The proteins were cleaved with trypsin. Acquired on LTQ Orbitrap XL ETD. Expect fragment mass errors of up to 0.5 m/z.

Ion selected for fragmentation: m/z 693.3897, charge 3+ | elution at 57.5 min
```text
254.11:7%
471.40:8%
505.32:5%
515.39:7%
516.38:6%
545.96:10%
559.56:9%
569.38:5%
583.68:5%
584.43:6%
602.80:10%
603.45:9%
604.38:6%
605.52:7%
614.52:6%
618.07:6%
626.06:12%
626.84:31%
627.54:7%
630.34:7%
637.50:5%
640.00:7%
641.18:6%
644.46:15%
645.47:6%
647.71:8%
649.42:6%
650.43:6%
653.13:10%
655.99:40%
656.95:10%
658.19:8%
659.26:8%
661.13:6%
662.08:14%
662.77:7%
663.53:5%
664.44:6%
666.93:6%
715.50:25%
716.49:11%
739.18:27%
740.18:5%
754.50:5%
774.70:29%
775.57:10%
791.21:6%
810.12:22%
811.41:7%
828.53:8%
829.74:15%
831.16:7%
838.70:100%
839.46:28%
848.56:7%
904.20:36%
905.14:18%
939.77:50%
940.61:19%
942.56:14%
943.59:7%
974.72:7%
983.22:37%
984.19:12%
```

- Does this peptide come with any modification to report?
  No reportable modification.

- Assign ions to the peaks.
  254.11 (b3-H2O); 515.39 (y4); 626.06 (b13 2+); 626.84 (y18 3+); 644.46 (y5); 645.47 (y5 13C); 655.99 (y19 3+); 715.50 (y6 or b8); 739.18 (y13 2+); 774.70 (y14 2+); 810.12 (y15 2+); 828.53 (y7); 838.70 (y16 2+); 904.20 (y17 2+); 939.77 (y18 2+); 942.56 (y8); 943.59 (y8 13C); 983.22 (y19 2+)

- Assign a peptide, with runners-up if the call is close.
  1) ISAMGAAIHNAVNIAEIVKR - 99%

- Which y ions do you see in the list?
  y4, y5, y7, y8, y13, y14, y15, y16, y17, y18 and y19.

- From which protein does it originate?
  DNA/RNA-binding protein Alba-like domain-containing protein (ECC02_002495, A0A7J6YC52), residues 63 to 82; the same sequence is also encoded elsewhere (other genes: 5).